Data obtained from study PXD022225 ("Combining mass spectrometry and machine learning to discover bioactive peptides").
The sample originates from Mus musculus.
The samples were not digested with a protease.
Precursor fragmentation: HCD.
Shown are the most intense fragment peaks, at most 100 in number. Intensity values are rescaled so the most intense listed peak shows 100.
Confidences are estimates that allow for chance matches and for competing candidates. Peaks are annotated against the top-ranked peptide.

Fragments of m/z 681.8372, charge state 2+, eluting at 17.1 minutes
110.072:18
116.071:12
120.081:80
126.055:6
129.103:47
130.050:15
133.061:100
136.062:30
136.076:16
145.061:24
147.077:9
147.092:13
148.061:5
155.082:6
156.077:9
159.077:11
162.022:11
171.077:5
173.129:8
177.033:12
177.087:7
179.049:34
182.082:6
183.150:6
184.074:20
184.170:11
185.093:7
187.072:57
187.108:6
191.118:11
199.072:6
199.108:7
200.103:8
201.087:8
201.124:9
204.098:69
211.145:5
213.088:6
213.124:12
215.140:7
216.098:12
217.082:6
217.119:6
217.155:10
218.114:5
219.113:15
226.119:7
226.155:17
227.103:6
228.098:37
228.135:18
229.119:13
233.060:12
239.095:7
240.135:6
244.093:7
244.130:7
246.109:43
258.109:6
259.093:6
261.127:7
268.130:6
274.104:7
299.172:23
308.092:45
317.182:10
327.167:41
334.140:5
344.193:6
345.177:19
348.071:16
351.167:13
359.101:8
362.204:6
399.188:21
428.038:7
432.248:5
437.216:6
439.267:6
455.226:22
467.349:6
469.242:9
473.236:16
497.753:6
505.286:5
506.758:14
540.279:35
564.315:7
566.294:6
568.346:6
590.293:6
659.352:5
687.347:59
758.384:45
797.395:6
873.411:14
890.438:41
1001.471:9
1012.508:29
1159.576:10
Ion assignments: 133.061 is y1 +N, 204.098 is y2 +A, 351.167 is y3 +F, 890.438 is y8, 145.061 is b2 +SG, 246.109 is b3 +T, 345.177 is b4 +V, 473.236 is b5 +Q, 1012.508 is b10, 506.758 is b10++, 1159.576 is b11 +F, 187.072 is y2-NH3, 334.140 is y3-NH3, 873.411 is y8-NH3, 1001.471 is y9-NH3, 228.098 is b3-H2O, 327.167 is b4-H2O, 455.226 is b5-H2O, 497.753 is b10-H2O++, 218.114 is a3, 317.182 is a4, 159.077 is internal GT, 173.129 is internal TV-CO, 191.118 is internal AF-CO, 201.124 is internal TV, 216.098 is internal QD-CO, 219.113 is internal AF, 226.119 is internal QP, 226.155 is internal PK, 228.135 is internal VQ, 244.093 is internal QD, 469.242 is internal PKQD, 540.279 is internal PKQDA, 687.347 is internal PKQDAF, 120.081 is imm. F
Interpretation: SGTVQPKQDAFAN 99%
Calculated monoisotopic mass: 1361.6575 Da
Bonds covered: 7 of 12
Source protein: Clathrin interactor 1 (Clint1, Q99KN9)
Organism: Mus musculus
Neutral mass: 1361.660 Da
Order not fixed by the main ion series: S1-G2, P6-A10